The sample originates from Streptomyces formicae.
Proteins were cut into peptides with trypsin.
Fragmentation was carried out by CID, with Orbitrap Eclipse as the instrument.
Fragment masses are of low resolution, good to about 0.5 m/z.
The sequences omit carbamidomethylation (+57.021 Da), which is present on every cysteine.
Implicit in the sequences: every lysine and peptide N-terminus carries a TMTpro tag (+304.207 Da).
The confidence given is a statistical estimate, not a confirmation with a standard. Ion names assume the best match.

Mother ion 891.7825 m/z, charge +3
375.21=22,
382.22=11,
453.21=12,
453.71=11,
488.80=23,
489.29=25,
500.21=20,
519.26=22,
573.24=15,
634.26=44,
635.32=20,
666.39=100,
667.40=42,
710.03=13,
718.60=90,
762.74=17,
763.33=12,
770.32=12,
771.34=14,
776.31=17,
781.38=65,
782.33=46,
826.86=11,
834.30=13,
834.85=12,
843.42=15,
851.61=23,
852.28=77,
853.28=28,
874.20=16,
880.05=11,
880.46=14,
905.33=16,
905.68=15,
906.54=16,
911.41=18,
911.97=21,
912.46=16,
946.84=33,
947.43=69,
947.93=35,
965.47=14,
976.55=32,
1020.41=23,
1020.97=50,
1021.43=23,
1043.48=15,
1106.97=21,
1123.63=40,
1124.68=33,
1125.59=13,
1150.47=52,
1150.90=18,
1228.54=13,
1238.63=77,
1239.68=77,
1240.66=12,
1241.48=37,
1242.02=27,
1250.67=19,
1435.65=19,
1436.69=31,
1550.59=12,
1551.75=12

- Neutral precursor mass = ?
  M = (m/z − 1.00728) × 3 = 2672.326 Da.

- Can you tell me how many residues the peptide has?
  22 residues in total.

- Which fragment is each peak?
  375.21 = y3+, 519.26 = y5+, 634.26 = y6+, 781.38 = y7+, 852.28 = y8+, 965.47 = y9+, 1435.65 = y13+, 718.60 = y13++, 1550.59 = y14+, 776.31 = y14++, 666.39 = b3+, 976.55 = b7+, 488.80 = b7++, 1123.63 = b8+, 1238.63 = b9+, 946.84 = b15++, 1020.97 = b16++, 1106.97 = b18++, 1150.47 = b19++, 763.33 = y7-H2O+ or b4+, 911.41 = b14++ or y17-H2O++, 635.32 = y6+ isotope, 667.40 = b3+ isotope, 853.28 = y8+ isotope, 1124.68 = b8+ isotope, 1551.75 = y14+ isotope

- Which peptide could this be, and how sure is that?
  1) FTIPAAAFDPDEELAFDGSSIR (firm)